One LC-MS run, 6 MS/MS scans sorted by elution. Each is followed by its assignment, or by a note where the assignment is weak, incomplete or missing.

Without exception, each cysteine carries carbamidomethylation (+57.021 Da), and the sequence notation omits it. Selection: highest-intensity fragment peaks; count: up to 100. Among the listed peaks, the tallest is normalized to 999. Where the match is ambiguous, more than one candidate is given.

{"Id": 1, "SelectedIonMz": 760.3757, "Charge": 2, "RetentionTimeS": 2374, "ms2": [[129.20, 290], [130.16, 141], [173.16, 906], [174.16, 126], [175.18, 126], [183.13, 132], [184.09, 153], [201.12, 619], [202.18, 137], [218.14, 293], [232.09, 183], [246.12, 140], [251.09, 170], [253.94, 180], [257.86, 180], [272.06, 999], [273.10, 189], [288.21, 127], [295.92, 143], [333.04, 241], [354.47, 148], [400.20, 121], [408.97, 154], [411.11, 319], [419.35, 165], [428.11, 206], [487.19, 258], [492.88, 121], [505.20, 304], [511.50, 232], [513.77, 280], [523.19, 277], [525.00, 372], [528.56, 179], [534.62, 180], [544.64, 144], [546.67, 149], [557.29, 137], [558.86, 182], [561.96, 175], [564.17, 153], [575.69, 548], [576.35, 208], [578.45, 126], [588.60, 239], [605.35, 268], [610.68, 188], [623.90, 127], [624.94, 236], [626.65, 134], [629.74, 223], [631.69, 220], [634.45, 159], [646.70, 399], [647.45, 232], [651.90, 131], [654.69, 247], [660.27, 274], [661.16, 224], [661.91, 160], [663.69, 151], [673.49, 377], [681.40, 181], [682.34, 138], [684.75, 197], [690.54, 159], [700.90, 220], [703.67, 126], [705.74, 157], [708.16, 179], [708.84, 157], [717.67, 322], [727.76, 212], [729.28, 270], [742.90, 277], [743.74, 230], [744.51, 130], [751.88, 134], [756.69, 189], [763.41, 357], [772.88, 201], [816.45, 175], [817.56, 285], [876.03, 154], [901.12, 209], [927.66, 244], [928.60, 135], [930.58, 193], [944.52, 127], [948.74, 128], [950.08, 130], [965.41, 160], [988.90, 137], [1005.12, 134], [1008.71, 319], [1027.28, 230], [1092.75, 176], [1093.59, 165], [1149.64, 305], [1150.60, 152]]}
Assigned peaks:
y2 218.14
y3 333.04
y5 505.20
y6 576.35
y8 817.56
y11 1149.64
y11++ 575.69
y12++ 624.94
b2 201.12
b3 272.06
b5 428.11
b9 944.52
b2-H2O 183.13
b6-H2O 557.29
a2 173.16
a5 or y8-H2O++ 400.20
y11 iso1 1150.60
Hits: {"TVAVGM[+15.9949]QQIAN[+0.9840]GDAK": "fairly confident"}
Error: +1.3 ppm

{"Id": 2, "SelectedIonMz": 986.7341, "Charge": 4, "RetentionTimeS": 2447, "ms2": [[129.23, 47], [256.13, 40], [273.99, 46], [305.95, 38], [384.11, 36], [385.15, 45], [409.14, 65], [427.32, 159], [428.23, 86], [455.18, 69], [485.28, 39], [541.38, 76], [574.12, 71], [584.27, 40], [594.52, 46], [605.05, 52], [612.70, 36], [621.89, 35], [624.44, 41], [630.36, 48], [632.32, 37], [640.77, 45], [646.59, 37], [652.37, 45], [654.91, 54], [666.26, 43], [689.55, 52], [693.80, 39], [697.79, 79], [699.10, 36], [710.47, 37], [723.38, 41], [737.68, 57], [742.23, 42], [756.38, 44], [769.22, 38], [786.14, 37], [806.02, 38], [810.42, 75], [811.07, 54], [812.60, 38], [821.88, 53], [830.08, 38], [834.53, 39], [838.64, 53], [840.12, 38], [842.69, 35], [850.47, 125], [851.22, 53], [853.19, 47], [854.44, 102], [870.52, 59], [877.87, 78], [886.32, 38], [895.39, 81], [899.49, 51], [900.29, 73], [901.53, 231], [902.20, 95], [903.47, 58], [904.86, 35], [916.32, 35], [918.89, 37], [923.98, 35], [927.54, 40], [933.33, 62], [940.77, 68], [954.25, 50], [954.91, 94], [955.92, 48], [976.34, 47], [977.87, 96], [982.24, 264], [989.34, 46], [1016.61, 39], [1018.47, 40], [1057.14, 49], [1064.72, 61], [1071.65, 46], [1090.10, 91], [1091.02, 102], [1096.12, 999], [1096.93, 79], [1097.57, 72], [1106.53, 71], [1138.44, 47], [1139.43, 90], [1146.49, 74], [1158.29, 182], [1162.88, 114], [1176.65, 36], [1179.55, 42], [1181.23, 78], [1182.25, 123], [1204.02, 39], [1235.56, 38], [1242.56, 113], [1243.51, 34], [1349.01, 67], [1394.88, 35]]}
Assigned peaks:
y3 409.14
y7 903.47
y8 1018.47
y9 1146.49
y23+++ 901.53
y29+++ 1096.12
b14 1242.56
b24++ 1162.88
b26+++ 850.47
y6-H2O 756.38
y23-H2O+++ 895.39
b5-H2O 384.11
b6-H2O 455.18
p-H2O++++ 982.24
b14 iso1 1243.51
Hits: {"GAGSEAGKPAAETDAPQHRPAPNIPQFTKDEDLHAYR via the M+1 peak": "leaning", "GAGSEAGKPAAETDAPQHRPAPN[+0.9840]IPQFTKDEDLHAYR": "doubtful"}

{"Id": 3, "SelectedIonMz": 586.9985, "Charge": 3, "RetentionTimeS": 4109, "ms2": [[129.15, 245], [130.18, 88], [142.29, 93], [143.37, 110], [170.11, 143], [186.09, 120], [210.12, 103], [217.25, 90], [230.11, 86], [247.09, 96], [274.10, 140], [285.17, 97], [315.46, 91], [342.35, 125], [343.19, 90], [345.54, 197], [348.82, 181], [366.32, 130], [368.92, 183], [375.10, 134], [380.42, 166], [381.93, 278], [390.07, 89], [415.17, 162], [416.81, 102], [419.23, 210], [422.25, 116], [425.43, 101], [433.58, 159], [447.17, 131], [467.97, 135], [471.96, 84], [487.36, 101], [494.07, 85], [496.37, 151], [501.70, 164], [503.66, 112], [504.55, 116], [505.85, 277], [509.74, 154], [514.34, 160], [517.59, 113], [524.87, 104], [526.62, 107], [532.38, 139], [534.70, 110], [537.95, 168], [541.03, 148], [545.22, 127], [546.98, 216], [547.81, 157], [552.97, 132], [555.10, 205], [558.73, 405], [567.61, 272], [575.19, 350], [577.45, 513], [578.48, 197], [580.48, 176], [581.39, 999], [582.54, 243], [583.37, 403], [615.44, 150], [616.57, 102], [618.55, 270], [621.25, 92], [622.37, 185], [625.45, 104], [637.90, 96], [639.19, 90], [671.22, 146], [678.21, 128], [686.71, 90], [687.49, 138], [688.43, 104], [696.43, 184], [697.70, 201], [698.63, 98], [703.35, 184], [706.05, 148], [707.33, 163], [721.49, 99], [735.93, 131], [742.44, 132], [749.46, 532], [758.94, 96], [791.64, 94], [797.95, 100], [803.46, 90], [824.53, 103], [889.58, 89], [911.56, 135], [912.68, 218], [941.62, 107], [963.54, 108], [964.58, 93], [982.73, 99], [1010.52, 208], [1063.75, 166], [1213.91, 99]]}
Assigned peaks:
y3 419.23
y6 749.46
y9++ 532.38
b2++ 129.15
b5 583.37
b6 696.43
b6++ 348.82
b8 911.56
b9 1010.52
b9++ 505.85
p-H2O+++ 581.39
Hits: {"[+43.0058]-GRLNVLTNVMAKPFR": "tentative"}

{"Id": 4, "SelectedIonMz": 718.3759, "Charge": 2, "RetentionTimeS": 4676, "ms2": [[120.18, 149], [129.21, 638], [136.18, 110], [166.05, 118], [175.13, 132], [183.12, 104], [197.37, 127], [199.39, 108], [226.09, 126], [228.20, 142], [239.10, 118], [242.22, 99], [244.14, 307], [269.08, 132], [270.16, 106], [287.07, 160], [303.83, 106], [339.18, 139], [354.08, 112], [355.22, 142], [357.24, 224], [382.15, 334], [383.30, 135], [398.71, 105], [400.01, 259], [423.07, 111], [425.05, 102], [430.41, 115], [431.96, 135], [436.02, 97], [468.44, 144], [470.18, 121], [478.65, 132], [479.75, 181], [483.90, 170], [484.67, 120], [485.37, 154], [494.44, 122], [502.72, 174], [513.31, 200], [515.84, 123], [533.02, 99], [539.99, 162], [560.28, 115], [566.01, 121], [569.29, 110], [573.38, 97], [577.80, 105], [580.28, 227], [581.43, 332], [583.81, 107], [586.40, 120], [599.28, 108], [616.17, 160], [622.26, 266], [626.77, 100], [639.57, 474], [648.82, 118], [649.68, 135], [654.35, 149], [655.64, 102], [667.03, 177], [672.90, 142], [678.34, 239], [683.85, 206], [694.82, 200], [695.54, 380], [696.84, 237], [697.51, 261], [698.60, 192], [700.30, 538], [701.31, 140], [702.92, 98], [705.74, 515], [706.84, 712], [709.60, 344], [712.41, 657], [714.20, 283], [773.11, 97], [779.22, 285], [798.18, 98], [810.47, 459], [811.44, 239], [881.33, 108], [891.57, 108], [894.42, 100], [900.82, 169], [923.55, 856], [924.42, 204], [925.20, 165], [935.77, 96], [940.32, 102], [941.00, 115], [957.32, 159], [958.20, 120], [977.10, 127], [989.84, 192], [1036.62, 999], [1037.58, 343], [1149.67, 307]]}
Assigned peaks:
y1 175.13
y4 580.28
y5 695.54
y6 810.47
y7 923.55
y8 1036.62
y9 1149.67
y10++ 639.57
b4 513.31
a4 485.37
p-H2O++ 709.60
imm Y 136.18
y6 iso1 811.44
y7 iso1 924.42
y8 iso1 1037.58
Hits: {"[+43.0058]-DKLLLDDYLER": "tentative", "DK[+43.0058]LLLDDYLER": "doubtful"}

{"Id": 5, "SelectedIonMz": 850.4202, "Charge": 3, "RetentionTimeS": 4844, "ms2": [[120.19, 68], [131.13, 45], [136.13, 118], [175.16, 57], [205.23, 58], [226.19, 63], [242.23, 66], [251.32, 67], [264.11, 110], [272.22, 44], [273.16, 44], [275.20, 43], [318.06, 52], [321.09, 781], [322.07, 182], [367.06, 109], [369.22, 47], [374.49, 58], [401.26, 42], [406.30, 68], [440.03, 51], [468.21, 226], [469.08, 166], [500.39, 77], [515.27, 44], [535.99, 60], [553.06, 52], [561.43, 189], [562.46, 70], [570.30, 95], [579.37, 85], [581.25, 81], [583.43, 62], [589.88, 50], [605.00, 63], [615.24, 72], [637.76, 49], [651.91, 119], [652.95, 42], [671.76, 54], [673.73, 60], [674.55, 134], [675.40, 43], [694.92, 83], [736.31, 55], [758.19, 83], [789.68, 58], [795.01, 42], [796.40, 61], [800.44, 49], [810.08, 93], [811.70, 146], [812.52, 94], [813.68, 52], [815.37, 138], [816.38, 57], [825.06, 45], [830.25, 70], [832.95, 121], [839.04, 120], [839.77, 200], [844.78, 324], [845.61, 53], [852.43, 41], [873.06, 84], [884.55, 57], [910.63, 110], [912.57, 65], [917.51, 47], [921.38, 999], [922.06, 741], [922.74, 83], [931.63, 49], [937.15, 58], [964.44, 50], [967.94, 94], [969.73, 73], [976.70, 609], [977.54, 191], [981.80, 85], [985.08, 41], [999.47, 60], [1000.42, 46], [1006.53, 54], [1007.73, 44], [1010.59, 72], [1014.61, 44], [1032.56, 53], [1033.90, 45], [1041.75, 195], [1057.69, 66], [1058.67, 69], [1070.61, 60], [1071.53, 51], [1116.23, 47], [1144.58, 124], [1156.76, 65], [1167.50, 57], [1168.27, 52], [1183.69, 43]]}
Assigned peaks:
y1 175.16
y5 561.43
y6 674.55
y8 910.63
y9 1057.69
y10 1156.76
y15++ 815.37
y18++ 985.08
y19++ 1041.75
y19+++ 694.92
b2 264.11
b3 321.09
b4 468.21
b5 581.25
y7 or b15-H2O++ 811.70
b8 or y17++ 921.38
p-H2O+++ 844.78
imm F 120.19
imm Y 136.13
y5 iso1 562.46
y6 iso1 675.40
Hits: {"[+43.0058]-GYGFIQPDDGGKDVFVHISAVER": "fairly confident"}
Error: +1.6 ppm

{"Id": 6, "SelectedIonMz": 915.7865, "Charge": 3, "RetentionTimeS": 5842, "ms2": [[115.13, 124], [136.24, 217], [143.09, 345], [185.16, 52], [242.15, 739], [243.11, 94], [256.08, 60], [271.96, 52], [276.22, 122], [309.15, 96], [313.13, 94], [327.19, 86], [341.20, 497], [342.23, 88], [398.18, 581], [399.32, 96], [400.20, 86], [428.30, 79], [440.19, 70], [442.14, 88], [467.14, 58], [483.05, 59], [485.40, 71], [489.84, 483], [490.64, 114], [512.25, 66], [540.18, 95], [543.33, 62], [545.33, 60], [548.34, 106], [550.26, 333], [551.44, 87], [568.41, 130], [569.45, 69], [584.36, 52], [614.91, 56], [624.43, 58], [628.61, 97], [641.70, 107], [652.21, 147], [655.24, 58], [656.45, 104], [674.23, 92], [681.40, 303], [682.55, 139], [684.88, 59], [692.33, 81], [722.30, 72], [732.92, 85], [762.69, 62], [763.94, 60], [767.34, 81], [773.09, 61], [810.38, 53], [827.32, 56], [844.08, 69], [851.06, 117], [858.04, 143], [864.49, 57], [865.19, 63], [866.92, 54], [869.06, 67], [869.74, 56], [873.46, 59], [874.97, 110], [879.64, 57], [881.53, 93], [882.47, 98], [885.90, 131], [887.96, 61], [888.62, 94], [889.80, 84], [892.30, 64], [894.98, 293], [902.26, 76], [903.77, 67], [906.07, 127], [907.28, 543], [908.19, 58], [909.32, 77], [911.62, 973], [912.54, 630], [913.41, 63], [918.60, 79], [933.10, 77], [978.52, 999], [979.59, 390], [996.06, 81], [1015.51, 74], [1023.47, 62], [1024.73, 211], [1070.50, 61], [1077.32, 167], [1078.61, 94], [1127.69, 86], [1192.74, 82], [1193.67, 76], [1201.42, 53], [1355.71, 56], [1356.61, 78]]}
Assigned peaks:
y2 276.22
y5 652.21
y6 767.34
y7 881.53
y8 978.52
y8++ 489.84
y9 1077.32
y10 1192.74
y11 1355.71
y13++ 810.38
y15++ 888.62
b1 143.09
b2 242.15
b3 341.20
b4 398.18
b5 485.40
b18++ 933.10
y14-H2O++ 851.06
b6-H2O 568.41
b7-H2O 681.40
a1 115.13
a3 313.13
imm Y 136.24
b4 iso1 399.32
b7-H2O iso1 682.55
y8 iso1 979.59
y10 iso1 1193.67
Hits: {"[+43.0058]-VVVGSTLPSSGVTYYDVPNDYNVTR": "fairly confident"}
Error: +3.0 ppm

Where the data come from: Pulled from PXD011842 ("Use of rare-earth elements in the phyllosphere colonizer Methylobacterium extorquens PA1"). Taxonomy: Methylorubrum extorquens PA1. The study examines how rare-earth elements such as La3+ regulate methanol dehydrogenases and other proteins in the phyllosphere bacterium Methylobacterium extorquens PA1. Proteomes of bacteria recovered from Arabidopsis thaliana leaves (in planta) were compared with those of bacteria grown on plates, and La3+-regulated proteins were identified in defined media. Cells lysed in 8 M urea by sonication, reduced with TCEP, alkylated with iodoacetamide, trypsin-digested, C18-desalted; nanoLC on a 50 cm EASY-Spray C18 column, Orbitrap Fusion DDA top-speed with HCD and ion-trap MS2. Sample details: strain: PA1; material: bacterial cells; setting: in planta (Arabidopsis thaliana phyllosphere). Proteolysis was carried out with trypsin. The instrument was Orbitrap Fusion, and the fragmentation method was HCD. Fragment tolerance: 0.5 m/z.